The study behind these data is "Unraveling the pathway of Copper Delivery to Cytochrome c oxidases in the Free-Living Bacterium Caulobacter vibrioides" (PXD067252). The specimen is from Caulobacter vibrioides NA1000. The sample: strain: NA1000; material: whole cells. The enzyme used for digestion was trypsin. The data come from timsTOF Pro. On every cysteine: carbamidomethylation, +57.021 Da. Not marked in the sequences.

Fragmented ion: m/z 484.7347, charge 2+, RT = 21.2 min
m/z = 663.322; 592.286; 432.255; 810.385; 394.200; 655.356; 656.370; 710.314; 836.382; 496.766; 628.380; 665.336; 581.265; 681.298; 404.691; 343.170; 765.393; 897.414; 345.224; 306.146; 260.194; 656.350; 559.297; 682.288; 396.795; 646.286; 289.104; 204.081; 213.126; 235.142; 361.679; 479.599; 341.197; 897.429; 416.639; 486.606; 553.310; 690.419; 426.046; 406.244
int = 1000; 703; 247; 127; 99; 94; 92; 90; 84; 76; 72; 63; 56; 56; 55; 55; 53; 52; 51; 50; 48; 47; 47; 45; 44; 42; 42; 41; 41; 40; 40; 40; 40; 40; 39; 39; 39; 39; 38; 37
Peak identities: b3 (306.146) | y3 (345.224) | y4 (432.255) | y5 (592.286) | y6 (663.322) | y7 (810.385) | y8 (897.429)
Assignment: ASFACSAVR, near certain, 99%
Elemental formula: C40H65N13O13S
Monoisotopic mass: 967.4546 Da
Bonds covered: 6 of 8
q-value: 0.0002
Protein: Enoyl-CoA hydratase/isomerase (CCNA_03180, A0A0H3CBM9)
Position in protein: 123-131
Measured neutral mass: 967.455 Da
Residues whose order the peaks leave open: A7-R9